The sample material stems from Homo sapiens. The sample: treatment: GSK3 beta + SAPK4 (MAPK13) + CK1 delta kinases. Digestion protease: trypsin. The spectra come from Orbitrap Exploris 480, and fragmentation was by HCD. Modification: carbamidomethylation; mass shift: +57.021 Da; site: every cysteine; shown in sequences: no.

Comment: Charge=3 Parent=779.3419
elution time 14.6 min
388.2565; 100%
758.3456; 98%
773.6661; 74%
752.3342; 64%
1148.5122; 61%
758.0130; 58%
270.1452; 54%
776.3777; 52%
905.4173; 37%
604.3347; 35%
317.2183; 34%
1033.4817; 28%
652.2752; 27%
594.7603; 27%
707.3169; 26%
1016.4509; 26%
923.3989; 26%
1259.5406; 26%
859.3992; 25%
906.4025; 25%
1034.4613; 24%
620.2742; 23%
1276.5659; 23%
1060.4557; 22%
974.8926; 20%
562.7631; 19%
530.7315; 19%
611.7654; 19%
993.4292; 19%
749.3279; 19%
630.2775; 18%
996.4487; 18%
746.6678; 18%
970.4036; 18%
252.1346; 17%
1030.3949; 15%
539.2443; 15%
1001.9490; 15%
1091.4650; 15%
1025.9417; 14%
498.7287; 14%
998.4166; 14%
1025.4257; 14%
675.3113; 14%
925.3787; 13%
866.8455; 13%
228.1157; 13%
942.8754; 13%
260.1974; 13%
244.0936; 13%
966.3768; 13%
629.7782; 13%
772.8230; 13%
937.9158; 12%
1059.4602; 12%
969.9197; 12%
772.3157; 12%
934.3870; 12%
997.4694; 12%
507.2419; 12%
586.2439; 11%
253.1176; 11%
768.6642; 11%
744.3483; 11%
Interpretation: [+26.0157]-KDQGGYTM[+15.9949]HQDQEGDTDAGLK
Match probability: 90%
Other possibilities: none found
Cleavages seen: 15 of 20
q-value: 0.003
Observed mass: 2335.004 Da
Explained peaks: b4^2 (228.1157); internal-DQ (244.0936); b2-18 (252.1346); b2-17 (253.1176); y2 (260.1974); b2 (270.1452); y3 (317.2183); y4 (388.2565); b9^2 (530.7315); b10-17^2 (586.2439); b10^2 (594.7603); y6 (604.3347); y12-18^2 (629.7782); y12-17^2 (630.2775); b11^2 (652.2752); b6 (675.3113); y13^2 (707.3169); parent-64^3 (758.0130); b7-18 (758.3456); b13-17^2 (772.3157); b13-17^2 iso1 (772.8230); parent-17^3 (773.6661); y8 (776.3777); b8-64 (859.3992); b15^2 (866.8455); y9 (905.4173); b8 (923.3989); y18-64^2 (937.9158); b17-17^2 (966.3768); y18^2 (969.9197); b17^2 (974.8926); y10-17 (1016.4509); y19-17^2 (1025.4257); b19-17^2 (1030.3949); y10 (1033.4817); y20-64^2 (1059.4602); b9 (1060.4557); y20^2 (1091.4650); y11 (1148.5122); y12-17 (1259.5406); y12 (1276.5659)